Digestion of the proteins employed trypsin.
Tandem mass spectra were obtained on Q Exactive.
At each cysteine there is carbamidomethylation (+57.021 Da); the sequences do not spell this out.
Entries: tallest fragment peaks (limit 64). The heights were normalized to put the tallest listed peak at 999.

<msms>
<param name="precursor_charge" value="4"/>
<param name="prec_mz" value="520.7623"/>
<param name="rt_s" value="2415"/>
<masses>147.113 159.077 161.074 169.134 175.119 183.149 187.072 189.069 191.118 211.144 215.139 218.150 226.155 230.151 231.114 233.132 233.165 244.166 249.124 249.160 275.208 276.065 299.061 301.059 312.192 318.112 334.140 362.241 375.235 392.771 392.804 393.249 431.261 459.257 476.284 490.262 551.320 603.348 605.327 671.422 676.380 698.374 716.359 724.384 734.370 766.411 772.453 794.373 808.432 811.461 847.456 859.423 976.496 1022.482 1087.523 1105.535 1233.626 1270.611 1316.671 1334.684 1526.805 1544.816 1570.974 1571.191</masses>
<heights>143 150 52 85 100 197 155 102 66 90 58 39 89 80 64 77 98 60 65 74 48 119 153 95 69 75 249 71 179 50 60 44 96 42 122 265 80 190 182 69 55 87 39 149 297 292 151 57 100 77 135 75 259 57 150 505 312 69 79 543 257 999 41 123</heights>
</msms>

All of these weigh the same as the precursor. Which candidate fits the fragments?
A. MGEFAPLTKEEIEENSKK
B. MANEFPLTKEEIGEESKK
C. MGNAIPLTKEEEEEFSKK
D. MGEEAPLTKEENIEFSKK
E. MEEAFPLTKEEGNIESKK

(A)

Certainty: high, 99%
Assigned peaks:
- y13, 1544.816
- y11, 1334.684
- y9, 1105.535
- y10, 1233.626
- y6, 734.370
- y8, 976.496
- y13-H2O, 1526.805
- internal-GEF, 334.140
- internal-PL-CO, 183.149
- y5, 605.327
- internal-GE, 187.072
- b10-NH3, 1087.523
- internal-GE-CO, 159.077
- y12 2+, 724.384
- y1, 147.113
- y7, 847.456
- y4, 476.284
- b2, 189.069
- y14 2+, 808.432
- internal-PL, 211.144
- internal-PLTKEE, 698.374
- internal-TK, 230.151
- y11-H2O, 1316.671
- b3, 318.112
- y3, 362.241
- internal-PLT, 312.192
- internal-LT, 215.139
- b14-NH3 2+, 794.373
- a2, 161.074
- y2, 275.208
- y4-NH3, 459.257
- y6-H2O, 716.359